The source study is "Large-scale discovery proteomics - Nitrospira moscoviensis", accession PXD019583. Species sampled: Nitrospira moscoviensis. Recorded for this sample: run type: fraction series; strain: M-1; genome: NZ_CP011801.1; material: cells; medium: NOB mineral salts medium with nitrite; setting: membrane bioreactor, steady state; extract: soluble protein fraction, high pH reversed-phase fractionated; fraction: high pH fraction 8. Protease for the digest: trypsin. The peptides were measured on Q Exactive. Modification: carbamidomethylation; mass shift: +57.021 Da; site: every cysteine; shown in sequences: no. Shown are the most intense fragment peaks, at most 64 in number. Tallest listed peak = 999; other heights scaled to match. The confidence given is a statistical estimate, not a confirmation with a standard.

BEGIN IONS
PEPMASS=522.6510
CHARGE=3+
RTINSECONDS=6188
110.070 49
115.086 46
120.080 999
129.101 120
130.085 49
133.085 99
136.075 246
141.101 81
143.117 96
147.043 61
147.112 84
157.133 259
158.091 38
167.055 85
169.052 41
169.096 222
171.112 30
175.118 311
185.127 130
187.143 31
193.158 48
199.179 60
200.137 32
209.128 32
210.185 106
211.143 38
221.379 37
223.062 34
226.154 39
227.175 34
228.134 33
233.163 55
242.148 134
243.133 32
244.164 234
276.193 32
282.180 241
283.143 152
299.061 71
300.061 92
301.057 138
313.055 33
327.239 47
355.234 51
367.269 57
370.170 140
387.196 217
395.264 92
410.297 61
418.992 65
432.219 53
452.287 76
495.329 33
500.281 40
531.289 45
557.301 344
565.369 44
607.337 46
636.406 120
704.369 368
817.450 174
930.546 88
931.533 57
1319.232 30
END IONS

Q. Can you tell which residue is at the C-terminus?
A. The residue is arginine (R).

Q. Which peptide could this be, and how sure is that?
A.
- ALGIPAIILFGIPDR: 99%

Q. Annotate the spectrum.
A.
- Imm-F, 120.080
- y6, 704.369
- y5, 557.301
- y1, 175.118
- a2, 157.133
- int. IPA, 282.180
- int. PA, 169.096
- y3, 387.196
- y7, 817.450
- y3-NH3, 370.170
- b3, 242.148
- b2, 185.127
- b7, 636.406
- int. LG-CO, 143.117
- int. IPAI, 395.264
- y8, 930.546
- int. PA-CO, 141.101
- b5, 452.287
- int. II-CO, 199.179
- b4, 355.234
- a4, 327.239
- y4, 500.281
- int. IP, 211.143
- y1-NH3, 158.091
- int. II, 227.175
- int. LG, 171.112

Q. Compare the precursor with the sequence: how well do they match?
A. From the calculated m/z, 522.6520, an error of -1.9 ppm follows.